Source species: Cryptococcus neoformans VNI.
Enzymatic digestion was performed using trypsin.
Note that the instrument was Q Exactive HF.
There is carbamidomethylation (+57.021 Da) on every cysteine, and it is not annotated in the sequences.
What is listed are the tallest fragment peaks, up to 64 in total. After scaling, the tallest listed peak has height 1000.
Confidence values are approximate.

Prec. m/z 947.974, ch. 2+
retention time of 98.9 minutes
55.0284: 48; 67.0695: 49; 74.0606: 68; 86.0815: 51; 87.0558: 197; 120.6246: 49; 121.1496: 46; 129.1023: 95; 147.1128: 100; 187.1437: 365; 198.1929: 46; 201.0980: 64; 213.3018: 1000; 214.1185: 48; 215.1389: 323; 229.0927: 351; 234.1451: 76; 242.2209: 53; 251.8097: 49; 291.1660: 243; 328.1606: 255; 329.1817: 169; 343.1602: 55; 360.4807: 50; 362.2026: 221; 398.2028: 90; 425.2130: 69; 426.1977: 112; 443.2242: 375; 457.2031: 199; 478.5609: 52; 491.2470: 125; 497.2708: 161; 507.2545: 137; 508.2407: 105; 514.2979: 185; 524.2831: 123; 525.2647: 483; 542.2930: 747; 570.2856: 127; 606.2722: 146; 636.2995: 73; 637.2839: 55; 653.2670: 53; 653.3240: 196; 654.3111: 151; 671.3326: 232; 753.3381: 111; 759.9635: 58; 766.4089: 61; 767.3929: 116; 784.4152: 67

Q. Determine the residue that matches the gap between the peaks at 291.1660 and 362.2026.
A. Gap of 71.0366 observed, consistent with residue mass 71.0371 for alanine (A).

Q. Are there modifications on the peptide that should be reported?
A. None.

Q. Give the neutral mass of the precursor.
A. The calculation (m/z − 1.00728) × 2 returns 1893.933 Da.

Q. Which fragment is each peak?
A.
  542.29 b5
  525.26 b5-17
  443.22 b4
  187.14 a2
  229.09 int. NN
  215.14 b2
  328.16 int. NNV
  291.17 y3
  671.33 b6
  362.20 y4
  457.20 int. NNVE
  87.06 imm N
  653.32 b6-18
  514.30 a5
  329.18 b3
  654.31 b6-17
  606.27 y6
  491.25 y5
  524.28 b5-18
  767.39 b7-17
  426.20 b4-17
  753.34 y7
  147.11 y1
  129.10 y1-18
  234.15 y2
  425.21 b4-18
  74.06 a1
  784.42 b7
  201.10 int. NN-28
  766.41 b7-18
  343.16 int. NVE
  214.12 int. NV

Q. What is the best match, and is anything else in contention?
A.
  TLNNVEIGTSLFDEAGSK (prob. 99%)

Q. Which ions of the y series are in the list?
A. y1, y2, y3, y4, y5, y6 and y7.

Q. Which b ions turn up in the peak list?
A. b2, b3, b4, b5, b6 and b7.

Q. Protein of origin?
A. Phosphoglycerate kinase (CNAG_03358, J9VQN8), residues 246 to 263.